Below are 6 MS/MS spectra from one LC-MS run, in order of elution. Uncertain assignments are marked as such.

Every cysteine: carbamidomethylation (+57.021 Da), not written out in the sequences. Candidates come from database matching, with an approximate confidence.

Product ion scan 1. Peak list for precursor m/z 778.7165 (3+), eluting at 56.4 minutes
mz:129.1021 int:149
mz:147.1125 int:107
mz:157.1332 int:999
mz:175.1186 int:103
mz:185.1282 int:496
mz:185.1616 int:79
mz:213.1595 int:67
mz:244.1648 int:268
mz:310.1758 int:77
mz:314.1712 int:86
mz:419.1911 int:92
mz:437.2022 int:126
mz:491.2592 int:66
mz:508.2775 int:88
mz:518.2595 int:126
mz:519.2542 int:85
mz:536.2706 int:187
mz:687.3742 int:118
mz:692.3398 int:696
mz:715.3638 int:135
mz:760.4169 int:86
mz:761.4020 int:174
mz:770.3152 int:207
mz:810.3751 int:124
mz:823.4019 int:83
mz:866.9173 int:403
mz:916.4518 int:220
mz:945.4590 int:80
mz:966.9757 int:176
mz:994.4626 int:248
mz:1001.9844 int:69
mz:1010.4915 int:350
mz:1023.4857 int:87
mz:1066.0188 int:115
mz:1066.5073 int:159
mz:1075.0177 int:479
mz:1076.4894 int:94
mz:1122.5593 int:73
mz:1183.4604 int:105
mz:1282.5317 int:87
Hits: {"AIESTVSTDGHLKPYEGWTNK as its M+1 isotope": "99%"}
Mods: none | Elemental formula: C103H157N27O35 | Monoisotopic mass: 2332.1335 Da
Annotation:
157.13	a2
185.13	b2
1075.02	y19(2+)
866.92	y15(2+)
1010.49	y18(2+)
994.46	y8
916.45	y16(2+)
966.98	y17(2+)
1066.51	y19-17(2+)
129.10	y1-18
715.36	y12(2+)
518.26	internal-KPYE
147.11	y1
314.17	b3
823.40	y14(2+)
1122.56	y9
1001.98	y18-17(2+)

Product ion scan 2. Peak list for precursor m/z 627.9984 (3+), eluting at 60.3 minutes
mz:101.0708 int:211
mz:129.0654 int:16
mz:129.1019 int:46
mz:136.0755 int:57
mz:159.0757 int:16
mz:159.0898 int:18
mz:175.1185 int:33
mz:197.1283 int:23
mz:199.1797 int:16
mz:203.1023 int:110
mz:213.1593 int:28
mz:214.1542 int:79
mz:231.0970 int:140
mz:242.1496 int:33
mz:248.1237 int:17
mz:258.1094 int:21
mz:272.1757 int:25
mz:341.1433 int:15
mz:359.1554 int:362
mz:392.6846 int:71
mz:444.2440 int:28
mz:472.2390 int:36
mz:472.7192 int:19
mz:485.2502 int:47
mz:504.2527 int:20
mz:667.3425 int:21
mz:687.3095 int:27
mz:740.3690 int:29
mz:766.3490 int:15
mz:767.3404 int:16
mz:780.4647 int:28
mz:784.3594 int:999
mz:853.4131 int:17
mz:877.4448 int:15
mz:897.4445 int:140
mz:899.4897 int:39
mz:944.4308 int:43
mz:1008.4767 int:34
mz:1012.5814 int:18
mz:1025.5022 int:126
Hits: {"KTELCHTLN[Deamidated]GSALALPR": "55%"}
Annotation:
899.49	y9
175.12	y1
740.37	b14-18(2+)
272.18	y2
1012.58	y10
877.44	y16(2+)

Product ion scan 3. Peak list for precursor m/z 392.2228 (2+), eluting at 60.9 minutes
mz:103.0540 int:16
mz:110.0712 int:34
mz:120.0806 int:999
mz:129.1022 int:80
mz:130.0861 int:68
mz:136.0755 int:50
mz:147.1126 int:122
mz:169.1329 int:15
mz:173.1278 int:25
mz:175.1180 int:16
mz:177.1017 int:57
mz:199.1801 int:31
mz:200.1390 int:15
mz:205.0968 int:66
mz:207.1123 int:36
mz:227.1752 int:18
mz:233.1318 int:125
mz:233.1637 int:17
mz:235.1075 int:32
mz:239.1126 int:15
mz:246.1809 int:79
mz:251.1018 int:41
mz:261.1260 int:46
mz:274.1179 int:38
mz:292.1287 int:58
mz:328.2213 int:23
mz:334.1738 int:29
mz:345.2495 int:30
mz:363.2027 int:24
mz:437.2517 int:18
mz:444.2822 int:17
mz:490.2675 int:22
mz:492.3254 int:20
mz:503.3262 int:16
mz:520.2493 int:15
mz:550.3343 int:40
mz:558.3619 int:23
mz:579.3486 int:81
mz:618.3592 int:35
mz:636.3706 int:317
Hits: {"FGSFVVK": "99%"}
Mods: none | Elemental formula: C39H58N8O9 | Monoisotopic mass: 782.4327 Da
Annotation:
120.08	imm(F)
636.37	y6
147.11	y1
579.35	y5
129.10	y1-18
246.18	y2
130.09	y1-17
205.10	b2
292.13	b3
177.10	a2
274.12	b3-18
207.11	internal-SF-28
618.36	y6-18
235.11	internal-SF
345.25	y3
334.17	internal-SFV
328.22	y3-17
520.25	b5-18

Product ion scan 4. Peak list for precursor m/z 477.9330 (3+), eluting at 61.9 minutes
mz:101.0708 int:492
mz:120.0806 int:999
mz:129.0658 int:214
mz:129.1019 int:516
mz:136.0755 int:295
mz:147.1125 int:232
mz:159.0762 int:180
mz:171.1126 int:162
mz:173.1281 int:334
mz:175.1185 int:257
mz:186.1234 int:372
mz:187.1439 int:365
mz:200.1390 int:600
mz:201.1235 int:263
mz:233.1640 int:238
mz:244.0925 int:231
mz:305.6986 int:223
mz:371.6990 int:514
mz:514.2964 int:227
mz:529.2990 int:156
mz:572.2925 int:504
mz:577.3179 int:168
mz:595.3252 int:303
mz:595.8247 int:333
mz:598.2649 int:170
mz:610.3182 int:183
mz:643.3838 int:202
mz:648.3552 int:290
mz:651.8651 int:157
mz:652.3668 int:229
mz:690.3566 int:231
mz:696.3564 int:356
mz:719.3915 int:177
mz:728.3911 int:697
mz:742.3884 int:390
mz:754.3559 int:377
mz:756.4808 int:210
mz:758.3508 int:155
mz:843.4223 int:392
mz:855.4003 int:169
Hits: {"GAIDQVKSDILSGK as its M+1 isotope": "75%"}
Annotation:
129.10	y1-18
101.07	a2
186.12	y2-18
595.82	y11(2+) 13C
595.33	y11(2+)
147.11	y1
652.37	y12(2+) 13C
129.07	b2
719.39	y7
651.87	y12(2+)
529.30	y10-17(2+)

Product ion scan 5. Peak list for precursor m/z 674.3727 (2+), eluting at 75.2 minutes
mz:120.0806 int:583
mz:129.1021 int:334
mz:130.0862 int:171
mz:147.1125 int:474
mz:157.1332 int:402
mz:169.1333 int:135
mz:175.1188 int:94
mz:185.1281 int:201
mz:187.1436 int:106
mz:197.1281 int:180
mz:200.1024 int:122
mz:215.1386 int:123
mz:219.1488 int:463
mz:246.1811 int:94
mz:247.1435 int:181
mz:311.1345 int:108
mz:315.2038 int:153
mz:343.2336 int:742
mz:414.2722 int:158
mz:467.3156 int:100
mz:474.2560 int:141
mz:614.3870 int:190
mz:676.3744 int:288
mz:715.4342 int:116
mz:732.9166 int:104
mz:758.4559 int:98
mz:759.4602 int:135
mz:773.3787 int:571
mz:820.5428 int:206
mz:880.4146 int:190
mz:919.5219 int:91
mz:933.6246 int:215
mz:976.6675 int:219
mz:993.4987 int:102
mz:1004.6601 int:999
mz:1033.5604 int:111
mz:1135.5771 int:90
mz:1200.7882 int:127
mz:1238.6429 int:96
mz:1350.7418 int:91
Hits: {"AIENGFTPISLGK as its M+1 isotope": "99%"}
Mods: none | Elemental formula: C61H99N15O19 | Monoisotopic mass: 1345.7242 Da
Annotation:
120.08	imm(F)
147.11	y1
157.13	a2
129.10	y1-18
185.13	b2
614.39	y6
130.09	y1-17
715.43	y7
1033.56	y10
919.52	y9

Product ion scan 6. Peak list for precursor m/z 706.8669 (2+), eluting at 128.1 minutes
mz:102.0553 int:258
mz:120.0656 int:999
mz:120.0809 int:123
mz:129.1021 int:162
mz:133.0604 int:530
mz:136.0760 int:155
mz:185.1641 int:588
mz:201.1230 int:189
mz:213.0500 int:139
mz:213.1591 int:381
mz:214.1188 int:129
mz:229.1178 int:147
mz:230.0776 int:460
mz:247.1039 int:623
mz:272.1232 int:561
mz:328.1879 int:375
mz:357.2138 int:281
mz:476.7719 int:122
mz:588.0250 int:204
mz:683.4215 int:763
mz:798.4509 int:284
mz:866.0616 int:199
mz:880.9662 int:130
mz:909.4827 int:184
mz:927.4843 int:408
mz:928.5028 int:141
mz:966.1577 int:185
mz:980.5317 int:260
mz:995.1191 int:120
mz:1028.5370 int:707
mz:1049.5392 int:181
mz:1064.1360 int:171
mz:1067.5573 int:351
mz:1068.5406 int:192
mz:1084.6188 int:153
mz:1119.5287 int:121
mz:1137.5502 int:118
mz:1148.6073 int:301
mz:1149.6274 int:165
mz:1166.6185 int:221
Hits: {"VLDLIAHM[Oxidation]ASVNN": "70%"}
Annotation:
247.10	y2
185.16	a2
133.06	y1
230.08	y2-17
213.16	b2
328.19	b3
1067.56	b10
1148.61	b11-18
980.53	b9
1166.62	b11
909.48	b8
1049.54	b10-18

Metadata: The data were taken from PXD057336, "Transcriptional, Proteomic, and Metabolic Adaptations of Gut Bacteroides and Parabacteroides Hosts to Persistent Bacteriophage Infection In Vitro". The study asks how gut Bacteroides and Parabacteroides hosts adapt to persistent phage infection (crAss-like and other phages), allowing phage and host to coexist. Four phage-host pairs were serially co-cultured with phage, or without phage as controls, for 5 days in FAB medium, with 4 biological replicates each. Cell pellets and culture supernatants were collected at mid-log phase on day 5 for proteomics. The protein sample was treated with trypsin for digestion. The spectra come from Orbitrap Exploris 480, and fragmentation was by HCD.